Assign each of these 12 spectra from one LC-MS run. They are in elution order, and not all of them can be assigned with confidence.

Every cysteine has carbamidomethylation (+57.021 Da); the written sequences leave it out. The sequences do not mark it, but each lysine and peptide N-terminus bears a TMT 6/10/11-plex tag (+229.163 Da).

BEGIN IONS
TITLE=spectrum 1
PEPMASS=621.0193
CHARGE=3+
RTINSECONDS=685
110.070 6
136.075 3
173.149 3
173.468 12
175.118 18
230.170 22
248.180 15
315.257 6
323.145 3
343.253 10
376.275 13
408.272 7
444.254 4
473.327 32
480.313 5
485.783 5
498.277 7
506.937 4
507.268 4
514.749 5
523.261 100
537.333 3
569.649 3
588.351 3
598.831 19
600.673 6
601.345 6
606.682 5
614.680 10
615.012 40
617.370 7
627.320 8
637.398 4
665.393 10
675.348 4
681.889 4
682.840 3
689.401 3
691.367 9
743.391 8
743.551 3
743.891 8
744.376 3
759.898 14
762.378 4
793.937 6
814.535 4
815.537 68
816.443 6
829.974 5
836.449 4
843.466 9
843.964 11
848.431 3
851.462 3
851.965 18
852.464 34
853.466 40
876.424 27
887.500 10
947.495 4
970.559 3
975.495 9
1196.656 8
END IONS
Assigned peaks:
175.12 y1 +R
498.28 y4 +HSV
627.32 y5 +E
523.26 y8^2+ +FRD
343.25 b1 +I
815.54 b3 +KD
408.27 b3^2+
617.37 b6^2+ +FRD
681.89 b7^2+ +E
793.94 b9^2+ +HS
843.47 b10^2+ +V
514.75 y8-NH3^2+
315.26 a1
614.68 p-H2O^3+
615.01 p-NH3^3+
110.07 imm. H
230.17 cleaved tag
843.96 b10^2+ 13C
Likeliest peptide: IKDFRDEHSVR via the M+1 peak
Confidence: high, 98%
Calculated mass: 1859.0419 Da; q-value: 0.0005; Protein: Large ribosomal subunit protein mL50 (CTHT_0044990, G0S991)

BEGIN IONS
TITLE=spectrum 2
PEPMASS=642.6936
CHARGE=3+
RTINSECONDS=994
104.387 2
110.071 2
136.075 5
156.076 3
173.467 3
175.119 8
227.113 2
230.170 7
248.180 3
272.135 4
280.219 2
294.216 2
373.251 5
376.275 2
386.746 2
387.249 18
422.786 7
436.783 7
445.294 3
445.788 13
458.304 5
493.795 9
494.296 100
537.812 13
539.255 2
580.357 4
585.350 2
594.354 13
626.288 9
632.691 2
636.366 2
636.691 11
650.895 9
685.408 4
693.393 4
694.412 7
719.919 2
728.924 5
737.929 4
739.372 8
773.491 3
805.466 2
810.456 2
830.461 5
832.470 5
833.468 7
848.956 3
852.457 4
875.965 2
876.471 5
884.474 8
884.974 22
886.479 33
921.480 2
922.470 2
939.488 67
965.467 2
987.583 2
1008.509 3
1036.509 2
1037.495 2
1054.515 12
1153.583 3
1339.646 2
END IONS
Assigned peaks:
175.12 y1 +R
539.26 y4 +SYN
626.29 y5 +S
739.37 y6 +I
852.46 y7 +I
939.49 y8 +S
1054.52 y9 +N[Deamidated]
1153.58 y10 +V
1339.65 y12 +GE
294.22 b1^2+ +K
773.49 b3 +GE
387.25 b3^2+
436.78 b4^2+ +V
987.58 b5 +N[Deamidated]
494.30 b5^2+
537.81 b6^2+ +S
594.35 b7^2+ +I
650.90 b8^2+ +I
694.41 b9^2+ +S
737.93 b10^2+ +S
272.14 y2-NH3
921.48 y8-H2O
1036.51 y9-H2O
1037.50 y9-NH3
585.35 b7-H2O^2+
685.41 b9-H2O^2+
728.92 b10-H2O^2+
810.46 b11-H2O^2+
636.69 p-H2O^3+
136.08 imm. Y
230.17 cleaved tag
Likeliest peptide: KGEVN[Deamidated]SIISSYNR
Confidence: high, 99%
Calculated mass: 1925.0624 Da; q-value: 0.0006; Protein: Aconitate hydratase, mitochondrial (CTHT_0048840, G0SB45)

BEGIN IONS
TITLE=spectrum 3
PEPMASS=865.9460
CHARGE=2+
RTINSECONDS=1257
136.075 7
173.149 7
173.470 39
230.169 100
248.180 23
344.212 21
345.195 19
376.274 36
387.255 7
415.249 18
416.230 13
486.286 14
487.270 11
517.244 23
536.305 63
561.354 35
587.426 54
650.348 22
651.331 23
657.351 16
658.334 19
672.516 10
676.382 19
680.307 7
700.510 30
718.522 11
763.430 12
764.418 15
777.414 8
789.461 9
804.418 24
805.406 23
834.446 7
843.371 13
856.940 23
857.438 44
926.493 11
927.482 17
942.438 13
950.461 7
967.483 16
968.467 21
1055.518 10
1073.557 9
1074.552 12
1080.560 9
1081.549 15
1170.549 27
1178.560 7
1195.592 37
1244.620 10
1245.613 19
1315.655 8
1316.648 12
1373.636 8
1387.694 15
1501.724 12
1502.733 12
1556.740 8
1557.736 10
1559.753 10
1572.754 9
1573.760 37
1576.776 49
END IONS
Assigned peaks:
376.27 y1 +K
536.31 y2 +C
651.33 y3 +N[Deamidated]
764.42 y4 +I
927.48 y5 +Y
1074.55 y6 +F
1245.61 y8 +GN
1316.65 y9 +A
1387.69 y10 +A
344.21 b1 +N
415.25 b2 +A
486.29 b3 +A
657.35 b5 +GN
804.42 b6 +F
967.48 b7 +Y
1080.56 b8 +I
1195.59 b9 +N[Deamidated]
950.46 b7-NH3
1178.56 b9-NH3
387.26 a2
856.94 p-H2O^2+
857.44 p-NH3^2+
136.08 imm. Y
230.17 cleaved tag
Likeliest peptide: NAAGNFYIN[Deamidated]CK
Confidence: fairly high, 90%
Close rivals: NAAGN[Deamidated]FYINCK (very low, 5%)
These differ only in where the modification sits.
Calculated mass: 1729.8863 Da; Protein: L-glutamate gamma-semialdehyde dehydrogenase (CTHT_0060010, G0SEX2)

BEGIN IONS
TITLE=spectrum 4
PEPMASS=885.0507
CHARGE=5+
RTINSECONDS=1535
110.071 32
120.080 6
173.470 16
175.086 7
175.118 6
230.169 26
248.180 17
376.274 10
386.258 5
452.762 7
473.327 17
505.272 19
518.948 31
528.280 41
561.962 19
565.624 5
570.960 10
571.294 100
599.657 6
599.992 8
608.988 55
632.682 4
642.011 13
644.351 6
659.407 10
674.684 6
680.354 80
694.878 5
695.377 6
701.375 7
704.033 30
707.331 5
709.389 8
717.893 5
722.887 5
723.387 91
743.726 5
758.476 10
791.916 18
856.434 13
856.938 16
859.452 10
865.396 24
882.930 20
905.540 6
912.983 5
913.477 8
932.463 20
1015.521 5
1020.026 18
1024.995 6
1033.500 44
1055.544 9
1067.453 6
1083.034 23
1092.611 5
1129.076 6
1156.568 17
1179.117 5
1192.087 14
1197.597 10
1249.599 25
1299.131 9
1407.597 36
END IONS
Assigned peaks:
175.12 y1 +R
505.27 y5
707.33 y7 +SD
865.40 y9 +GT
1067.45 y11 +SD
1407.60 y15
882.93 y16^2+ +K
932.46 y17^2+ +V
1033.50 y18^2+ +W[Oxidation]
1083.03 y19^2+ +V
1156.57 y20^2+ +F
1192.09 y21^2+ +A
1249.60 y22^2+ +D
1299.13 y23^2+ +V
452.76 b7^2+
644.35 b11^2+
694.88 b12^2+ +T
723.39 b13^2+ +G
791.92 b14^2+ +H
528.28 b14^3+
856.43 b15^2+ +E
571.29 b15^3+
912.98 b16^2+ +L
608.99 b16^3+
642.01 b17^3+ +V
1020.03 b18^2+ +D
680.35 b18^3+
1055.54 b19^2+ +A
704.03 b19^3+
1129.08 b20^2+ +F
1025.00 y18-NH3^2+
659.41 W[Oxidation]VK internal
758.48 VW[Oxidation]VK internal
110.07 imm. H
120.08 imm. F
230.17 cleaved tag
695.38 b12^2+ 13C
856.94 b15^2+ 13C
913.48 b16^2+ 13C
Likeliest peptide: GTGFGVRPTANTGHELVDAFVW[Oxidation]VKPGGESDGTSDTSAAR
Confidence: fairly high, 90%
Calculated mass: 4420.2090 Da; Protein: Glucanase (CTHT_0050750, G0SD43)

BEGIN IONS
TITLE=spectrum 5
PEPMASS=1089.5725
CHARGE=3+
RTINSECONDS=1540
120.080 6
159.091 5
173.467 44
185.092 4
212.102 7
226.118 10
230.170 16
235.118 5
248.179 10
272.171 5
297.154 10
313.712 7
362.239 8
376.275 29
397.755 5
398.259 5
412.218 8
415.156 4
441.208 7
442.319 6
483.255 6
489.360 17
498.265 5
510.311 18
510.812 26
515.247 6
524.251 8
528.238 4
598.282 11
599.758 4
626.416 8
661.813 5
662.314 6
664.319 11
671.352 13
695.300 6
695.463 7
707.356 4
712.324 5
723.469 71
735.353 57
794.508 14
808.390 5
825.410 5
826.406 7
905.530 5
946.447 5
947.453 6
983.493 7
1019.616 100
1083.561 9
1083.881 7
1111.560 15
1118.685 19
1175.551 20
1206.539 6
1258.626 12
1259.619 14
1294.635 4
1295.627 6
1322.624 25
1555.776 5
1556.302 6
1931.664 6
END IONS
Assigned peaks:
376.28 y1 +K
489.36 y2 +I
626.42 y3 +H
313.71 y3^2+
723.47 y4 +P
362.24 y4^2+
794.51 y5 +A
397.76 y5^2+
1019.62 y7 +PQ
510.31 y7^2+
1118.69 y8 +V
664.32 b4
735.35 b5 +A
946.45 b7 +PN
1175.55 b9 +TQ
1322.62 b10 +F
905.53 y6-NH3
671.35 b5-CH4SO
983.49 b8-CH4SO
1111.56 b9-CH4SO
1258.63 b10-CH4SO
707.36 a5
1294.64 a10
185.09 PS internal
212.10 PN internal
226.12 PQ internal
235.12 PH internal
297.15 PQA internal
412.22 PSLN internal
415.16 NADN internal
441.21 PNTQ internal
483.26 PSLNA internal
598.28 PSLNAD internal
120.08 imm. F
230.17 cleaved tag
398.26 y5^2+ 13C
510.81 y7^2+ 13C
947.45 b7 13C
1259.62 b10-CH4SO 13C
Likeliest peptide: M[Oxidation]GETAPNTQFPSLNADNIVPQAPHIK via the M+2 peak
Confidence: medium, 80%

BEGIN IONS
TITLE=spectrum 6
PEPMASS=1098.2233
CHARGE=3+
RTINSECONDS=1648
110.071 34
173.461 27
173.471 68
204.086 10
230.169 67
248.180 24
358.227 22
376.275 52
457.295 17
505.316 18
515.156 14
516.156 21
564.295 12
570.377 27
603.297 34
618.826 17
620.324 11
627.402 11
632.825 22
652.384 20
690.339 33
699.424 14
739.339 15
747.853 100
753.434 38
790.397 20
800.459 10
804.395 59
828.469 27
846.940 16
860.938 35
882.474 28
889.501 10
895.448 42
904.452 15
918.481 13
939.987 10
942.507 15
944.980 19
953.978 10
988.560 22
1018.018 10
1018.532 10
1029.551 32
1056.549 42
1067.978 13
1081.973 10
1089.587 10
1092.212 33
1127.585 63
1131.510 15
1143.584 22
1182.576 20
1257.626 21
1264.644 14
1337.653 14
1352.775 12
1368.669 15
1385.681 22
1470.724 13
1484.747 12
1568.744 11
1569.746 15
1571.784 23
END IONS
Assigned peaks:
376.28 y1 +K
505.32 y2 +E
652.38 y3 +F
753.43 y4 +T
882.47 y5 +E
1029.55 y6 +F
1143.58 y7 +N
1257.63 y8 +N
1385.68 y9 +Q
1484.75 y10 +V
1571.78 y11 +S
358.23 b1 +Q
457.30 b2 +V
570.38 b3 +I
699.42 b4 +E
828.47 b5 +E
942.51 b6 +N
1056.55 b7 +N
1127.59 b8 +A
1264.64 b9 +H
632.83 b9^2+
690.34 b10^2+ +N[Deamidated]
747.85 b11^2+ +D
804.40 b12^2+ +L
860.94 b13^2+ +I
904.45 b14^2+ +S
953.98 b15^2+ +V
1018.02 b16^2+ +Q
1368.67 y9-NH3
739.34 b11-NH3^2+
895.45 b14-H2O^2+
944.98 b15-H2O^2+
1092.21 p-NH3^3+
110.07 imm. H
230.17 cleaved tag
Likeliest peptide: QVIEENNAHN[Deamidated]DLISVQNNFETFEK via the M+1 peak
Confidence: fairly high, 90%
Calculated mass: 3290.6461 Da; Protein: PH domain-containing protein (CTHT_0043960, G0S8Z2)

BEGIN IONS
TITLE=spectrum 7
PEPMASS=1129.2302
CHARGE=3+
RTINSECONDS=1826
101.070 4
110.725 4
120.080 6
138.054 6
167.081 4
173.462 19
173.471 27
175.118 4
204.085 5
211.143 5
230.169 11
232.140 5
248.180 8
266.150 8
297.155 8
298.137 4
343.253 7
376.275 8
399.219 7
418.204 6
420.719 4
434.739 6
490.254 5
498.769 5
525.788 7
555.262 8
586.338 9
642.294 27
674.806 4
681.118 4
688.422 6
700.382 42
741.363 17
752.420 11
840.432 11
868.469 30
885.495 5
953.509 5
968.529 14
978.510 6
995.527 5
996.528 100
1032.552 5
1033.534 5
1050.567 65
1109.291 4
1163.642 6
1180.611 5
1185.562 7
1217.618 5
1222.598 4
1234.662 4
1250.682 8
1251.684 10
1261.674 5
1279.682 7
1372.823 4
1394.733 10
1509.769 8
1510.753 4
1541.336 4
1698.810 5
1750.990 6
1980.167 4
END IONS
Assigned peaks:
175.12 y1 +R
232.14 y2 +G
418.20 y4 +GE
555.26 y5 +H
642.29 y6 +S
741.36 y7 +V
840.43 y8 +V
420.72 y8^2+
953.51 y9 +I
1050.57 y10 +P
525.79 y10^2+
1163.64 y11 +L
1250.68 y12 +S
1394.73 y14 +GS
1509.77 y15 +D
343.25 b1 +I
586.34 b3 +QD
700.38 b4 +N
868.47 b6 +PA
996.53 b7 +Q
1180.61 b9 +PS
1279.68 b10 +V
1032.55 y10-H2O
1033.53 y10-NH3
978.51 b7-H2O
1261.67 b10-H2O
968.53 a7
1251.68 a10
211.14 LP internal
297.16 PAQ internal
101.07 imm. Q
120.08 imm. F
230.17 cleaved tag
Likeliest peptide: IQDNPAQPSVFFNGMDGSSLPIVVSHGEGR via the M+1 peak
Confidence: medium, 80%
Close rivals: IQDNPAQPSVFFN[Deamidated]GMDGSSLPIVVSHGEGR (very low, 15%)
Deamidation and a 13C precursor both add about 1 Da.
Protein: Phosphoribosylformylglycinamidine synthase (CTHT_0031290, G0S4K1)

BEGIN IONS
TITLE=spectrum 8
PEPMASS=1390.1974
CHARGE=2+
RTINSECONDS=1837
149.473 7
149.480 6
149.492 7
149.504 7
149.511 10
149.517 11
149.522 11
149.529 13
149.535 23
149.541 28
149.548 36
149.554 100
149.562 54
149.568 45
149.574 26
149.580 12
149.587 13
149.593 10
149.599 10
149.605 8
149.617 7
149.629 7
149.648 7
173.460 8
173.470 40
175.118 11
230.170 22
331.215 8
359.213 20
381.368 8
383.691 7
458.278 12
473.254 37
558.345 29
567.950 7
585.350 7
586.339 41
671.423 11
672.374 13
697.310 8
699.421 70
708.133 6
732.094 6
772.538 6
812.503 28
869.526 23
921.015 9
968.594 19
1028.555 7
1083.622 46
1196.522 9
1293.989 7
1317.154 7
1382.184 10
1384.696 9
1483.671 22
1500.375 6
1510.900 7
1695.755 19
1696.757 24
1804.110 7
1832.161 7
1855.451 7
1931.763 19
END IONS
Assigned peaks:
175.12 y1 +R
697.31 y5
1196.52 y9
1483.67 y12 +SVT
1695.76 y14 +PD
359.21 b1 +E
473.25 b2 +N
586.34 b3 +I
699.42 b4 +L
812.50 b5 +L
869.53 b6 +G
968.59 b7 +V
1083.62 b8 +D
331.22 a1
558.35 a3
671.42 a4
230.17 cleaved tag
1696.76 y14 13C
Likeliest peptide: ENILLGVDPDSVTEEQLYQACR via the M+1 peak
Confidence: high, 99%
Calculated mass: 2777.3745 Da; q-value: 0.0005; Protein: Uncharacterized protein (CTHT_0057800, G0SCM9)

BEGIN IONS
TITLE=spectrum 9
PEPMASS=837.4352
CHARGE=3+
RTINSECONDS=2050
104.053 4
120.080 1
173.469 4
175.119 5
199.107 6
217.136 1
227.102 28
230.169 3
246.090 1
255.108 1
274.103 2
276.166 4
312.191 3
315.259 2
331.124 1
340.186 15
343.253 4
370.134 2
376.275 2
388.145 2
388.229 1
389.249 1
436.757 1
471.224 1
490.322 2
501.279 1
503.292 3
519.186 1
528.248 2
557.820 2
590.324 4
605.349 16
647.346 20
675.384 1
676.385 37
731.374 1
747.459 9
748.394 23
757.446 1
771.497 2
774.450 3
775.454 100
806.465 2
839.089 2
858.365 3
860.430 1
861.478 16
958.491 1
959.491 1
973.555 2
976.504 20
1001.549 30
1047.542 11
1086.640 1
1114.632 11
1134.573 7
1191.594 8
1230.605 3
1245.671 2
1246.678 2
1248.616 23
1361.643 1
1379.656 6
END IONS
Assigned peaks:
175.12 y1 +R
276.17 y2 +T
389.25 y3 +L
503.29 y4 +N
590.32 y5 +S
647.35 y6 +G
748.39 y7 +T
861.48 y8 +L
976.50 y9 +D
1047.54 y10 +A
1134.57 y11 +S
1191.59 y12 +G
1248.62 y13 +G
343.25 b1 +I
490.32 b2 +F
605.35 b3 +D
676.39 b4 +A
775.45 b5 +V
1001.55 b7 +PE
1114.63 b8 +L
731.37 y7-NH3
958.49 y9-H2O
1230.61 y13-H2O
757.45 b5-H2O
315.26 a1
747.46 a5
973.56 a7
1086.64 a8
199.11 PE-CO internal
227.10 PE internal
274.10 SAD internal
331.12 GSAD internal
340.19 PEL internal
104.05 imm. M
120.08 imm. F
230.17 cleaved tag
959.49 y9-H2O 13C
Likeliest peptide: IFDAVPELM[Oxidation]GGSADLTGSNLTR via the M+1 peak
Confidence: high, 99%
Calculated mass: 2508.2733 Da; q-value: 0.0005; Protein: Transketolase (CTHT_0066780, G0SGL7)

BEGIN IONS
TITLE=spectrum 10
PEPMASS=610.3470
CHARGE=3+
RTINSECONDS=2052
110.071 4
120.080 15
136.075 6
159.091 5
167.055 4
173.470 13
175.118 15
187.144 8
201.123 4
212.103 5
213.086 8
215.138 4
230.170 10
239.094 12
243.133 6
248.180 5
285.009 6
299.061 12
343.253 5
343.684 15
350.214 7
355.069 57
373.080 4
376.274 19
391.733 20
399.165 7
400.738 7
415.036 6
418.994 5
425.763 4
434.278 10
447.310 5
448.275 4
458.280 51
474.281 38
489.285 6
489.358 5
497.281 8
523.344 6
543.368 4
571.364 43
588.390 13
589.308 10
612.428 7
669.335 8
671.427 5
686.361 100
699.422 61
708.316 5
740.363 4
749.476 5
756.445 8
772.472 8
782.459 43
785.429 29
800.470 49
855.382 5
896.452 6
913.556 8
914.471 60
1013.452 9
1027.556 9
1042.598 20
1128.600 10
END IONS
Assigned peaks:
175.12 y1 +R
474.28 y3 +WL
589.31 y4 +D
686.36 y5 +P
343.68 y5^2+
785.43 y6 +V
914.47 y7 +E
1027.56 y8 +I
1128.60 y9 +T
343.25 b1 +L
458.28 b2 +D
571.36 b3 +I
699.42 b4 +Q
800.47 b5 +T
913.56 b6 +I
1042.60 b7 +E
669.34 y5-NH3
782.46 b5-H2O
543.37 a3
671.43 a4
772.47 a5
187.14 TI-CO internal
213.09 PD internal
215.14 TI internal
243.13 IE internal
399.17 PDW internal
159.09 imm. W
230.17 cleaved tag
Likeliest peptide: LDIQTIEVPDWLR via the M+2 peak
Confidence: high, 99%
Calculated mass: 1826.0141 Da; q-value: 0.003; Protein: LEM-like domain-containing protein (CTHT_0059670, G0SET8)

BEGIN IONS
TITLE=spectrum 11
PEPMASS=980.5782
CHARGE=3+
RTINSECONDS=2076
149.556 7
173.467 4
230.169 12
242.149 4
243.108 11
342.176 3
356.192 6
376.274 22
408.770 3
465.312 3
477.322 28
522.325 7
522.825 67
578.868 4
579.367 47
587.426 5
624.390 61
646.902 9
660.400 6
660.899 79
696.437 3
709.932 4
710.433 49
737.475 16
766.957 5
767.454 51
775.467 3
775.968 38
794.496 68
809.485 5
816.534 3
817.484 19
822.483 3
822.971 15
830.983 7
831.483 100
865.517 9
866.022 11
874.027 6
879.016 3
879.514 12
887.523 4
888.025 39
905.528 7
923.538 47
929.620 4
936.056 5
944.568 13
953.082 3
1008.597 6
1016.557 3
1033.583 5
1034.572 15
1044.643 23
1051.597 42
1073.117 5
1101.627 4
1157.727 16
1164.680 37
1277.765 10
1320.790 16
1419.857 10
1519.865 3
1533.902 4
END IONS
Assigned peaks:
376.27 y1 +K
477.32 y2 +T
624.39 y3 +F
737.48 y4 +I
794.50 y5 +G
923.54 y6 +E
1051.60 y7 +Q
1164.68 y8 +L
1277.77 y9 +L
1519.87 y11 +NQ
587.43 b1 +K
816.53 b3 +TQ
408.77 b3^2+
929.62 b4 +L
465.31 b4^2+
1044.64 b5 +D
522.83 b5^2+
1157.73 b6 +I
579.37 b6^2+
1320.79 b7 +Y
660.90 b7^2+
1419.86 b8 +V
710.43 b8^2+
1533.90 b9 +N
767.45 b9^2+
831.48 b10^2+ +Q
888.03 b11^2+ +L
944.57 b12^2+ +L
1008.60 b13^2+ +Q
1073.12 b14^2+ +E
1101.63 b15^2+ +G
905.53 y6-H2O
1033.58 y7-H2O
1034.57 y7-NH3
822.48 b10-H2O^2+
822.97 b10-NH3^2+
879.02 b11-H2O^2+
879.51 b11-NH3^2+
936.06 b12-NH3^2+
242.15 QL internal
243.11 NQ internal
342.18 VNQ internal
356.19 NQL internal
230.17 cleaved tag
Likeliest peptide: KTQLDIYVNQLLQEGIFTK via the M+1 peak
Confidence: high, 99%
Calculated mass: 2937.7148 Da; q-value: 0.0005; Protein: 2-oxoglutarate dehydrogenase, mitochondrial (CTHT_0001270, G0RZ09)

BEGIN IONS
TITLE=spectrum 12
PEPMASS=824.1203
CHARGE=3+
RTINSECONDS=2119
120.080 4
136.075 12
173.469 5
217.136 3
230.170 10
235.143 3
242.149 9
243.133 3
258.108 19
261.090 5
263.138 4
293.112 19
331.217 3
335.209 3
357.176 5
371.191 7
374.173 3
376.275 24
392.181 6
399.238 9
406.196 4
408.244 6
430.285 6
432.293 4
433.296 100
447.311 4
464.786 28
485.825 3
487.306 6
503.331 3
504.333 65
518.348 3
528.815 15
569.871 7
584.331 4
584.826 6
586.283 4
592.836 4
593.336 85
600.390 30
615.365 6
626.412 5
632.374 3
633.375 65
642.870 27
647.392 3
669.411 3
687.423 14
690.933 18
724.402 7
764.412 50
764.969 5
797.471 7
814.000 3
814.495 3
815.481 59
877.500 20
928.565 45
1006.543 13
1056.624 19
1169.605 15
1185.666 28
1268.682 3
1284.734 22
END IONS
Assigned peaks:
376.28 y1 +K
433.30 y2 +G
504.33 y3 +A
633.38 y4 +E
331.22 b1 +T
430.29 b2 +V
487.31 b3 +G
600.39 b4 +L
687.42 b5 +S
815.48 b6 +Q
928.57 b7 +L
1056.62 b8 +Q
1185.67 b9 +E
1284.73 b10 +V
615.37 y4-H2O
669.41 b5-H2O
797.47 b6-H2O
235.14 VY-CO internal
242.15 QL internal
243.13 EL internal
258.11 QE internal
263.14 VY internal
293.11 YE internal
357.18 QEV internal
371.19 LQE internal
374.17 EVY-H2O internal
392.18 EVY internal
406.20 YEL internal
136.08 imm. Y
230.17 cleaved tag
Likeliest peptide: TVGLSQLQEVYELM[Oxidation]EAGK via the M+1 peak
Confidence: fairly high, 90%
Calculated mass: 2468.3238 Da; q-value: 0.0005; Protein: alcohol dehydrogenase (CTHT_0004620, G0RXX4)

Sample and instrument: Organism of origin: Thermochaetoides thermophila. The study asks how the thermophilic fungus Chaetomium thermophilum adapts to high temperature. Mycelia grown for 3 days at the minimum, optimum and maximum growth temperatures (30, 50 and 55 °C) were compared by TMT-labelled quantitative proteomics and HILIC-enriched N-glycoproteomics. Recorded for this sample: strain: CGMCC 3.17990; material: mycelium; medium: CCM medium; time: 3 days growth; temperature: 30, 50 and 55 °C mixed in one TMT set; fraction: 7. The sample was digested using trypsin. The peptide ions were fragmented by HCD; the mass spectrometer was Q Exactive Plus.